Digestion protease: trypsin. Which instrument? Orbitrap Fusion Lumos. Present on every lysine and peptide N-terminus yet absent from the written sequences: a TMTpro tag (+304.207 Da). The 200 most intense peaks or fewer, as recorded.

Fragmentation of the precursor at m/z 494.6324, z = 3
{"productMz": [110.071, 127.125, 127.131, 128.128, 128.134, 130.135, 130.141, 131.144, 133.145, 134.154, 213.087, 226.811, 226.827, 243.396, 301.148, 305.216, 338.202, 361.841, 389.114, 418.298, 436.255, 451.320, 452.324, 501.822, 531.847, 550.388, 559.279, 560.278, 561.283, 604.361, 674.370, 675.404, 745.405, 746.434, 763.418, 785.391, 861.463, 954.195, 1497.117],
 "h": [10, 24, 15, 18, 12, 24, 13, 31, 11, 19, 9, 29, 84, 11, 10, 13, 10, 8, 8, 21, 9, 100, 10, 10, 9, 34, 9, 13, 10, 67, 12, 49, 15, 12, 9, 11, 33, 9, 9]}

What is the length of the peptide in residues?
Residues: 9.

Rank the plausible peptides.
LADAADAVK [very strong, 99%]

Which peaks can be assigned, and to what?
tag reporter = 127.125, tag reporter = 127.131, tag reporter = 128.128, tag reporter = 128.134, tag reporter = 130.135, tag reporter = 130.141, tag reporter = 131.144, tag reporter = 133.145, tag reporter = 134.154, cleaved tag = 305.216, b1+ = 418.298, y1+ = 451.320, y1+ 13C = 452.324, y2+ = 550.388, b3+ = 604.361, b4+ = 675.404, b5+ = 746.434, b6+ = 861.463